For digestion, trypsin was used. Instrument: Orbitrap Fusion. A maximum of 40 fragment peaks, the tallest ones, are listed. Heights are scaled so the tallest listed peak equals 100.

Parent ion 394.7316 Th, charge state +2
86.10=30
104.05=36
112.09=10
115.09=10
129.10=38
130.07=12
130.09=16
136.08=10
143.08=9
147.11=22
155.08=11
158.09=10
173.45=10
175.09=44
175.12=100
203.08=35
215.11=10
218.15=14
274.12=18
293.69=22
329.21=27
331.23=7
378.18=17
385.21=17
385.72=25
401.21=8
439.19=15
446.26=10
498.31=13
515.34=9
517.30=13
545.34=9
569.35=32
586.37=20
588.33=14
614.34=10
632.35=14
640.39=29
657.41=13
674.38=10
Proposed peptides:
#1 MAAALRR [0.90]
PTMs: none
Molecular formula: C32H61N13O8S
Calculated mass: 787.4487 Da
Mass error: -0.0 ppm
Intensity explained: 61%
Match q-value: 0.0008
Stretches of unproven order: A4-R6
Labelled peaks: y1 at 175.12 | y4 at 515.34 | y5 at 586.37 | y5++ at 293.69 | y6 at 657.41 | y6++ at 329.21 | b2 at 203.08 | b3 at 274.12 | b6 at 614.34 | y1-NH3 at 158.09 | y4-NH3 at 498.31 | y5-NH3 at 569.35 | y6-NH3 at 640.39 | a2 at 175.09 | internal AA-CO at 115.09 | internal AA at 143.08 | Imm-L/I at 86.10 | Imm-M at 104.05 | Imm-R-NH3 at 112.09